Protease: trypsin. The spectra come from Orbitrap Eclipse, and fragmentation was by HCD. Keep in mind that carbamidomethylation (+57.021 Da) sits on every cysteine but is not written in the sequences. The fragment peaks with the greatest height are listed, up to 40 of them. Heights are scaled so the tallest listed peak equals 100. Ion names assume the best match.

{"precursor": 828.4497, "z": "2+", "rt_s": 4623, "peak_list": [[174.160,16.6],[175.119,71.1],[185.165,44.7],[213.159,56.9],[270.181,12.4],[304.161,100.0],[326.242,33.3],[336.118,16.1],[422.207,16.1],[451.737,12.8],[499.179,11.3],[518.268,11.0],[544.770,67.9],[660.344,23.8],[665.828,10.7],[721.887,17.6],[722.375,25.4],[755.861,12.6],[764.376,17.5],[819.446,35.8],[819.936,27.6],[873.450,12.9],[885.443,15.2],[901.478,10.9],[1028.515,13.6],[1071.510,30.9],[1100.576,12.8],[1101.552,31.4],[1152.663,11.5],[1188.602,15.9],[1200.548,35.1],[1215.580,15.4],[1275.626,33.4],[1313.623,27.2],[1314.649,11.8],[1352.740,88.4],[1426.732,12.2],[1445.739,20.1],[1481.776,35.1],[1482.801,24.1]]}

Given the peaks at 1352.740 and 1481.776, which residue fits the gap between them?
Between the peaks lies a gap of 129.036, matching glutamate (E), for which the residue mass is 129.043.

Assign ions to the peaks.
* 175.119 = y1
* 304.161 = y2
* 660.344 = y5
* 451.737 = y7++
* 544.770 = y9++
* 665.828 = y11++
* 722.375 = y12++
* 213.159 = b2
* 326.242 = b3
* 1152.663 = b10
* 1352.740 = b12
* 1481.776 = b13
* 885.443 = y7-NH3
* 1071.510 = y9-NH3
* 1200.548 = y10-NH3
* 1313.623 = y11-NH3
* 185.165 = a2
* 819.446 = parent-H2O++
* 819.936 = parent-NH3++

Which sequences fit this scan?
LVILEGELERAEER, probability 0.99
Apparently also in the isolation window: VIGLSSDLQQVGGASAR (2+), giving b3 270.181, y6 518.268, y9 873.450, y12 1188.602, y13 1275.626, y15 1445.739